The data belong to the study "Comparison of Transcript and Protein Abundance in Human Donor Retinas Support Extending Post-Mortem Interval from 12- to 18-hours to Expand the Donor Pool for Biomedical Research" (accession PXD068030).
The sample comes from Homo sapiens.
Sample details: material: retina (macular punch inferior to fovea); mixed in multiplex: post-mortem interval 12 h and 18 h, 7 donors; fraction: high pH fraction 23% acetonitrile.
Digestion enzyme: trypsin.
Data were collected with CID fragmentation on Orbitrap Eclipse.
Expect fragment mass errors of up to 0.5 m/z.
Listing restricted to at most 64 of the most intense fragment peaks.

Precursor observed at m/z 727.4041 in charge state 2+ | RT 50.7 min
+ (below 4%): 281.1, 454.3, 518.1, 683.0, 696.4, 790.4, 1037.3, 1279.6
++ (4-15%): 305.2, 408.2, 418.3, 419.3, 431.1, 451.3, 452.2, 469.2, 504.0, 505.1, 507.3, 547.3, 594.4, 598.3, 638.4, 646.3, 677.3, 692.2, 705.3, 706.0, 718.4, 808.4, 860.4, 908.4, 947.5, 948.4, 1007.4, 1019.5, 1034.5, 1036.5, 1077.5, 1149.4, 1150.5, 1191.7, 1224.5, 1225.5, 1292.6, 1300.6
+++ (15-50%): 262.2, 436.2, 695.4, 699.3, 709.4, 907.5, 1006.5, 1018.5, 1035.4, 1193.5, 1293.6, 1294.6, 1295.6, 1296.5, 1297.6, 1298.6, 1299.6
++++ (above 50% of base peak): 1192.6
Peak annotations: {"262.2": "y2", "547.3": "y5", "646.3": "y6", "860.4": "y8", "947.5": "y9", "1018.5": "y10", "436.2": "b1", "507.3": "b2", "594.4": "b3", "695.4": "b4", "808.4": "b5", "907.5": "b6", "1006.5": "b7", "1077.5": "b8", "1192.6": "b9", "1279.6": "b10", "677.3": "b4-H2O", "790.4": "b5-H2O", "408.2": "a1", "718.4": "prec-H2O^2", "696.4": "b4 isotope", "908.4": "b6 isotope", "948.4": "y9 isotope", "1007.4": "b7 isotope", "1019.5": "y10 isotope", "1193.5": "b9 isotope"}
Top candidate: [TMTpro]-MASTLVVADSR
Assignment confidence: confident
Next best: none in contention
Theoretical neutral mass: 1452.7931 Da; Share of listed intensity explained: 46%; Bond coverage: 10 of 10; Protein: Vascular endothelial growth factor receptor 1 (FLT1, P17948); Location: 518-528; Species: Homo sapiens; Stretches of unproven order: none